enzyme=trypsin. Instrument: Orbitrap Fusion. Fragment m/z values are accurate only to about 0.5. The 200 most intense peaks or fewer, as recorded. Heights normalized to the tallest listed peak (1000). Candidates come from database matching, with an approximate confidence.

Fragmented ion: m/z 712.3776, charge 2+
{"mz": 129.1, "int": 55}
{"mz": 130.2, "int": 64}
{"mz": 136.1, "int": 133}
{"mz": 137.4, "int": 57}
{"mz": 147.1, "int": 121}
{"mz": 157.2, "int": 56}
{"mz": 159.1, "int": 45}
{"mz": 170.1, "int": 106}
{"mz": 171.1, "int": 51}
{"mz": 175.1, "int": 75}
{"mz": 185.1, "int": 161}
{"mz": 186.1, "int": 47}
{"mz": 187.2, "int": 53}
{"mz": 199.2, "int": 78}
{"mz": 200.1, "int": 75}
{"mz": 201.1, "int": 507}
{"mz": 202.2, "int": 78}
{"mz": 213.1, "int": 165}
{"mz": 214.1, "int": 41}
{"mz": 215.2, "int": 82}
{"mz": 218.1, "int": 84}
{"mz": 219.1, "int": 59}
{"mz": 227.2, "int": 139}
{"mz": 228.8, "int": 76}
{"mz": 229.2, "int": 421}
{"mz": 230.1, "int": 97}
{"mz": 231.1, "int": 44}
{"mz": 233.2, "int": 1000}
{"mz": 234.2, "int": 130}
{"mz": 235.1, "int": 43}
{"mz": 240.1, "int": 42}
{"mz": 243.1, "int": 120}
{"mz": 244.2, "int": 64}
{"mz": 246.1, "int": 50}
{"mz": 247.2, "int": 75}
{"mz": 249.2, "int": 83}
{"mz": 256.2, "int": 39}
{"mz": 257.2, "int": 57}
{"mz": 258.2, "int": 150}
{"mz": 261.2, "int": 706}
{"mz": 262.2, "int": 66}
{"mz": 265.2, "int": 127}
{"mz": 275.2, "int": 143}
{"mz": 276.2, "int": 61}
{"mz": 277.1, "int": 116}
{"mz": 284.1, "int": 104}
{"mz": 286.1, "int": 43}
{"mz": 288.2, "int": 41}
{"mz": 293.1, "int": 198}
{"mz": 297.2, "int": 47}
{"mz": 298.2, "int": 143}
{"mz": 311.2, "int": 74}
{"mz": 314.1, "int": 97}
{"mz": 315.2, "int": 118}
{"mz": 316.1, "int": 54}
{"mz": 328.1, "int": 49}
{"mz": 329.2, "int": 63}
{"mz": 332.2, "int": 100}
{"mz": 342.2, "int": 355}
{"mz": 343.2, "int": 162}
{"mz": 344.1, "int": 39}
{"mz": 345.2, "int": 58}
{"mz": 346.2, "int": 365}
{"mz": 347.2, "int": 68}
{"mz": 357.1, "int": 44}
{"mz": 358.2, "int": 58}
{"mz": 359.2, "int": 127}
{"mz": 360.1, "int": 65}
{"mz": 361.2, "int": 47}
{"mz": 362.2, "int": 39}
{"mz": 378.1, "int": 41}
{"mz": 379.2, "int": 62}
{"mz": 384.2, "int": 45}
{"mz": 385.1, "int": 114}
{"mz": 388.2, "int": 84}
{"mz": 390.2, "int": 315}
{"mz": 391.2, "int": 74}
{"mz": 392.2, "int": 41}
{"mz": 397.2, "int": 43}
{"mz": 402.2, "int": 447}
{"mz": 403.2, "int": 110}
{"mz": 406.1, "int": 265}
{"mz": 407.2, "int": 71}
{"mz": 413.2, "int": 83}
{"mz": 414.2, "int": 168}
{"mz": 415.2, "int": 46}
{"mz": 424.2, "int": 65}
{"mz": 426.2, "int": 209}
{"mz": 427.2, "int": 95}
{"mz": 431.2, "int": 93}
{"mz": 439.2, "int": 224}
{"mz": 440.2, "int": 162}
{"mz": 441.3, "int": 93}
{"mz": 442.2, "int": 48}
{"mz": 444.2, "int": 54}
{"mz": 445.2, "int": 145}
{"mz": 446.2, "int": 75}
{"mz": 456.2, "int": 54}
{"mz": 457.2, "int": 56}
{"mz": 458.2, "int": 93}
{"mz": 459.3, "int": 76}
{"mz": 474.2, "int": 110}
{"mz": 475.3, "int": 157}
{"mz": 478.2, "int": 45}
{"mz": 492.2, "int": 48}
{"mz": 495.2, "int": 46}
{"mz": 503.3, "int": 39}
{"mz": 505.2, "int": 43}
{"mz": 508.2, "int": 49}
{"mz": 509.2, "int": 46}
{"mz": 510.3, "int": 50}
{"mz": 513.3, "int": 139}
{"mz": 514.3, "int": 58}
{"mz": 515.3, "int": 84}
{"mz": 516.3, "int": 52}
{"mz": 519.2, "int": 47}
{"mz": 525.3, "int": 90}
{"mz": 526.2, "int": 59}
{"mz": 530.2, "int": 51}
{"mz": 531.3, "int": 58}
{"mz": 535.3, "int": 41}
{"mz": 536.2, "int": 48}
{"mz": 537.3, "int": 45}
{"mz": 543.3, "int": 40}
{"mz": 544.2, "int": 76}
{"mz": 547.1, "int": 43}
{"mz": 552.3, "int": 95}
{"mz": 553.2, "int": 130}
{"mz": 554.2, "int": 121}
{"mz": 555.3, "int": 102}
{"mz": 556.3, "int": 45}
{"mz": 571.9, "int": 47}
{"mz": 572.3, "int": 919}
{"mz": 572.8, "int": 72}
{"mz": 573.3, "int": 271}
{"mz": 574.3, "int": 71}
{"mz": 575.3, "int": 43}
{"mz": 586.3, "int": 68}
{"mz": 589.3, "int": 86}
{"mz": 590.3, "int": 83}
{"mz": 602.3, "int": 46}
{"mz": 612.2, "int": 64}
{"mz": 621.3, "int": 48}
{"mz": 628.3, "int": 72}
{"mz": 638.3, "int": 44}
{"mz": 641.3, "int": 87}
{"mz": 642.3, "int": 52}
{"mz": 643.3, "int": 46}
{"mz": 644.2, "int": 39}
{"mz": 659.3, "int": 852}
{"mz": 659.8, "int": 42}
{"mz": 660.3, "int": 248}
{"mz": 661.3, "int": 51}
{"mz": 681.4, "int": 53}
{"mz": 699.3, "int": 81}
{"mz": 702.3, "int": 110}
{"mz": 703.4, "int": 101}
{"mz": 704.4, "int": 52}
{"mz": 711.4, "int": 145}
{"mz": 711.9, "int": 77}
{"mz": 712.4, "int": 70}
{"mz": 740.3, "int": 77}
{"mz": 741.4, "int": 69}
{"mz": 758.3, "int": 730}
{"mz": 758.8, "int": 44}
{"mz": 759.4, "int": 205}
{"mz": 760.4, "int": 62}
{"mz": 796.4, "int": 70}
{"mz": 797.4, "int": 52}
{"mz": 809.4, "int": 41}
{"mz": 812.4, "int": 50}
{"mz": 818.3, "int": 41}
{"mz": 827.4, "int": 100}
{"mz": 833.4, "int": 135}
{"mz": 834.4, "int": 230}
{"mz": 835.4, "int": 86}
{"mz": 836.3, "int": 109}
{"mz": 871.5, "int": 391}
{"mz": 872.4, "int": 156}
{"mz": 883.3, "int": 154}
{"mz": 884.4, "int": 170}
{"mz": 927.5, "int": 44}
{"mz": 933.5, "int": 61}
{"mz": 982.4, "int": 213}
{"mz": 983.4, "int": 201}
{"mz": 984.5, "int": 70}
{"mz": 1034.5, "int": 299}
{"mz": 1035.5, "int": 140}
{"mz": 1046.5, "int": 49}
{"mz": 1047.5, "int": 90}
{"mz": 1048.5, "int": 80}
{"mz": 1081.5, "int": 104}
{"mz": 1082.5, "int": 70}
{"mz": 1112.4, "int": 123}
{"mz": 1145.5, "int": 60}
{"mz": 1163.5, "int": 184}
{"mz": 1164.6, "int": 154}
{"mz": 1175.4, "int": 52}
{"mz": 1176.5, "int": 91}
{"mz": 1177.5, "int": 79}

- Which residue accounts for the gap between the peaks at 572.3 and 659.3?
  Between the peaks lies a gap of 87.0, matching serine (S), for which the residue mass is 87.0.

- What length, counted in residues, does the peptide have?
  Residue count: 12.

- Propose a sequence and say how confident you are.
  FLEYLVSPEAQK (confidence 99%)

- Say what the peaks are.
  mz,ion
136.1,Imm-Y
147.1,y1
233.2,a2
243.1,b2-H2O
261.2,b2
275.2,y2
329.2,y3-NH3
346.2,y3
390.2,b3
391.2,b3 isotope
457.2,y4-H2O
458.2,y4-NH3
475.3,y4
525.3,a4
535.3,b4-H2O
553.2,b4
572.3,y5
638.3,a5
641.3,y6-H2O
659.3,y6
740.3,y7-H2O
758.3,y7
834.4,b7-H2O
835.4,b7-H2O isotope
871.5,y8
872.4,y8 isotope
1034.5,y9
1035.5,y9 isotope
1145.5,y10-H2O
1163.5,y10
1164.6,y10 isotope